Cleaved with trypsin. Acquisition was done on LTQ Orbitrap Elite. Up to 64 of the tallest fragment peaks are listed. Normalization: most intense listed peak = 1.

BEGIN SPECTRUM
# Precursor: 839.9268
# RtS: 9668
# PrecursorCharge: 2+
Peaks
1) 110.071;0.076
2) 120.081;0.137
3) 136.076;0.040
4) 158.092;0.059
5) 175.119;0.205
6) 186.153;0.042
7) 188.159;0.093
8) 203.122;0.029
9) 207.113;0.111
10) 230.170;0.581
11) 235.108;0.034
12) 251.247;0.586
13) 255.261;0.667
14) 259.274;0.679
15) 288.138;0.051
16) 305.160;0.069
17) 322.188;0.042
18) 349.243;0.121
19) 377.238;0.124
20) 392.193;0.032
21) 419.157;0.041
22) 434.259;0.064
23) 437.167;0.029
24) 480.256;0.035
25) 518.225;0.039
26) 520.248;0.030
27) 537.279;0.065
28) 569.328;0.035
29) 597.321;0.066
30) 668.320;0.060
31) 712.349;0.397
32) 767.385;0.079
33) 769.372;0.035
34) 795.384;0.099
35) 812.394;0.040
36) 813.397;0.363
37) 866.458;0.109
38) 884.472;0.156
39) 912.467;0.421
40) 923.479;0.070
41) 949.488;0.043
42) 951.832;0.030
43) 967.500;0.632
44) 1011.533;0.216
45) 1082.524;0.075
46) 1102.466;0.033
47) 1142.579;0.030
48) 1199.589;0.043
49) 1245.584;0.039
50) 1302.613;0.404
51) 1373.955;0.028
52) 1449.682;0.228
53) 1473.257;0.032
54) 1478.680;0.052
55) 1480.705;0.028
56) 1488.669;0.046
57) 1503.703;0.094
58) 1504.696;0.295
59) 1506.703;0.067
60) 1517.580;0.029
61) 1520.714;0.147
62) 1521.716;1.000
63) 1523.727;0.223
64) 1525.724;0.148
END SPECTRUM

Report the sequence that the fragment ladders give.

Converting the precursor at m/z 839.9268 (2+) to neutral mass gives 1677.839 Da.

y ions, from the C-terminus, starting at water plus a proton (19.018):
y1 175.119: +156.101 = R
y2 322.188: +147.069 = F
y4 480.256: +158.068 = a gap consistent with A + S, or G + T
y5 537.279: +57.023 = G
y6 668.320: +131.041 = M
y7 767.385: +99.065 = V
y8 866.458: +99.073 = V
y9 967.500: +101.042 = T
y10 1082.524: +115.024 = D
y11 1245.584: +163.060 = Y
y12 1302.613: +57.029 = G
The last y ion falls 376.23 short of MH+, which corresponds to F with the terminal +229.16

Starting from a proton (1.007), the b series reads from the N-terminus:
b1 377.238: +376.231 = F with the terminal +229.16
b2 434.259: +57.021 = G
b3 597.321: +163.062 = Y
b4 712.349: +115.028 = D
b5 813.397: +101.048 = T
b6 912.467: +99.070 = V
b7 1011.533: +99.066 = V
b8 1142.579: +131.046 = M
b9 1199.589: +57.010 = G

So far the sequence reads (tmt)-FGYDTVVMG{158.068}FR, with masses in place of the unread parts.

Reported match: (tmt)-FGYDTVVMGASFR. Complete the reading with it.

158.068 = AS (calculated 158.069)
Total: 1677.839 Da calculated, 1677.839 Da from the precursor.

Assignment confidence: 99%
Annotation:
120.08,immonium F
136.08,immonium Y
158.09,y1-NH3
175.12,y1
207.11,int SF-CO
230.17,intact tag
235.11,int SF
288.14,int VMG
305.16,y2-NH3
322.19,y2
349.24,a1
377.24,b1
392.19,y3-NH3
434.26,b2
437.17,int GYDT
480.26,y4
520.25,y5-NH3
537.28,y5
569.33,a3
597.32,b3
668.32,y6
712.35,b4
767.39,y7
795.38,b5-H2O
813.40,b5
866.46,y8
884.47,a6
912.47,b6
949.49,y9-H2O
967.50,y9
1011.53,b7
1082.52,y10
1142.58,b8
1199.59,b9
1245.58,y11
1302.61,y12